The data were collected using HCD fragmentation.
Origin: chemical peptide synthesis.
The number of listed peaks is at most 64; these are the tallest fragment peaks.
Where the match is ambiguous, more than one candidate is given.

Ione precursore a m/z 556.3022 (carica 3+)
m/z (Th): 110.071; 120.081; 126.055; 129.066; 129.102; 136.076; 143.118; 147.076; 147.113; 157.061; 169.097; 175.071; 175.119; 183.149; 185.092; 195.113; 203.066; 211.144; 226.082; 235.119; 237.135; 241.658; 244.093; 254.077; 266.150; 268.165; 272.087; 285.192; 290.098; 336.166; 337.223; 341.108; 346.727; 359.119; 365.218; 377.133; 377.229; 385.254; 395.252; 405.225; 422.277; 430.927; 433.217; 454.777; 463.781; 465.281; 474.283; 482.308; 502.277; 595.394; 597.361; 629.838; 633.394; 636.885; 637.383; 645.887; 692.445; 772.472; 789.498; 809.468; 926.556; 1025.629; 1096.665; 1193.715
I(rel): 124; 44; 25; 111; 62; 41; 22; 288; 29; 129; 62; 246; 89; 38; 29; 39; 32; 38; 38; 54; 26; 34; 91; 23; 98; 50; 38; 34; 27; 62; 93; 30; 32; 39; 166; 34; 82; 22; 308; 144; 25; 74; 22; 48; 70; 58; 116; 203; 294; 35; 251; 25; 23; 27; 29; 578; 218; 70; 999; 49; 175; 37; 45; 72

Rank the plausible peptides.
SSSDPPAVHPPLPPLR - 0.99

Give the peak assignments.
110.071: imm H; 147.076: a2; 157.061: b2-H2O; 169.097: PA internal; 175.071: b2; 175.119: y1; 183.149: PL-CO internal; 195.113: PP internal; 203.066: SD internal; 211.144: PL internal; 235.119: HP internal; 237.135: VH internal; 241.658: y4^2+; 244.093: b3-H2O; 266.150: PPA internal; 268.165: PAV internal; 272.087: SSD-H2O internal; 290.098: SSD internal; 346.727: y6^2+; 359.119: b4-H2O; 365.218: PPAV internal; 377.133: b4; 385.254: y3; 395.252: y7^2+; 405.225: PAVH internal; 463.781: y8^2+; 465.281: y4-NH3; 482.308: y4; 502.277: PPAVH internal; 595.394: y5; 597.361: y11^2+; 645.887: y12^2+; 692.445: y6; 772.472: y7-NH3; 789.498: y7; 926.556: y8; 1025.629: y9; 1096.665: y10; 1193.715: y11

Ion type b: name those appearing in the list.
b2 and b4.

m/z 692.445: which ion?
You are looking at y6 at m/z 692.445, which corresponds to the last 6 residues (PLPPLR), charge 1+.

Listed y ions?
y1, y3, y4, y5, y6, y7, y8, y9, y10, y11 and y12.

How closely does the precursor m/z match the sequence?
The m/z should be 556.3019 in theory, so the error is +0.5 ppm.